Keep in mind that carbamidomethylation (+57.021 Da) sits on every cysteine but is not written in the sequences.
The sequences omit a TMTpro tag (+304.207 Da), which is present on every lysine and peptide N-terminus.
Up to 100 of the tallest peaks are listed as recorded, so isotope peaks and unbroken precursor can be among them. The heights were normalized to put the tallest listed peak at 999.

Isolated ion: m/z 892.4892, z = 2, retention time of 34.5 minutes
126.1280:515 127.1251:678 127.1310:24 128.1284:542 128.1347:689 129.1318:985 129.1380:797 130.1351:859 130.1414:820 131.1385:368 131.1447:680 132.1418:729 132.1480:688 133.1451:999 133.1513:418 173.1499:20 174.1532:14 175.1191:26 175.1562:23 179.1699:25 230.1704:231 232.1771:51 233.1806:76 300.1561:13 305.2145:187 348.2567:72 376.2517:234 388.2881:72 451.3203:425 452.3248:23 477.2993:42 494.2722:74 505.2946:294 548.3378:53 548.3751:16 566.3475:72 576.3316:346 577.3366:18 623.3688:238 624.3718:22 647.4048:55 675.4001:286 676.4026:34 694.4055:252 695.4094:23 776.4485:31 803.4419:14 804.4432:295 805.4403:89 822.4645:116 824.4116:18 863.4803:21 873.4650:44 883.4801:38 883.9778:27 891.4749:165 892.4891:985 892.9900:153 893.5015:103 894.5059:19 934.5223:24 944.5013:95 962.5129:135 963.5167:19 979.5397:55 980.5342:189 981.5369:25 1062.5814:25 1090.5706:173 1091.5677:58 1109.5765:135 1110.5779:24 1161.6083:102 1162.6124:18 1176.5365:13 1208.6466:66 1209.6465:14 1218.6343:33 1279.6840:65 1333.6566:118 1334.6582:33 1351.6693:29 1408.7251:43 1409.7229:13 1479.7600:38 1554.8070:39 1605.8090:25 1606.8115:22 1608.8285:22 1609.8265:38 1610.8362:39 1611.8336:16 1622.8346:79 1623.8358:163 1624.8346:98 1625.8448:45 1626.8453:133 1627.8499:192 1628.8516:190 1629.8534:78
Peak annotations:
451.3203	y1
566.3475	y2
623.3688	y3
694.4055	y4
822.4645	y5
980.5342	y7
1109.5765	y8
1208.6466	y9
1279.6840	y10
1408.7251	y11
376.2517	b1
505.2946	b2
576.3316	b3
675.4001	b4
804.4432	b5
962.5129	b7
1090.5706	b8
1161.6083	b9
1218.6343	b10
1333.6566	b11
873.4650	b6-H2O
944.5013	b7-H2O
348.2567	a1
477.2993	a2
548.3378	a3
647.4048	a4
776.4485	a5
934.5223	a7
1062.5814	a8
883.4801	parent-H2O(2+)
892.4891	parent(2+)
300.1561	internal-EAV
305.2145	tag ion
126.1280	tag reporter
127.1251	tag reporter
127.1310	tag reporter
128.1284	tag reporter
128.1347	tag reporter
129.1318	tag reporter
129.1380	tag reporter
130.1351	tag reporter
130.1414	tag reporter
131.1385	tag reporter
131.1447	tag reporter
132.1418	tag reporter
132.1480	tag reporter
133.1451	tag reporter
133.1513	tag reporter
452.3248	y1 M+1
577.3366	b3 M+1
624.3718	y3 M+1
676.4026	b4 M+1
695.4094	y4 M+1
805.4403	b5 M+1
883.9778	parent-H2O(2+) M+1
892.9900	parent(2+) M+1
963.5167	b7 M+1
981.5369	y7 M+1
1091.5677	b8 M+1
1110.5779	y8 M+1
1162.6124	b9 M+1
1209.6465	y9 M+1
1334.6582	b11 M+1
1409.7229	y11 M+1
Candidate peptides:
  AEAVESAQAGDK, secure, 99%
Modified residues: only the fixed ones
Elemental formula: C63[13C]14H128N16[15N]4O27
Error: +1.7 ppm
Backbone bonds with an ion: 10 of 11
Source protein: DNA replication licensing factor MCM6 (MCM6, Q14566)
Protein's organism: Homo sapiens
Neutral mass: 1782.964 Da
Residues whose order the peaks leave open: S6-A7

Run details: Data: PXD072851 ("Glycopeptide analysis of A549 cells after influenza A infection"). Recorded for this sample: organism: Homo sapiens; influenza A virus; strain: A549; material: cells; fraction: F14. Digestion protease: trypsin. Precursor fragmentation: HCD.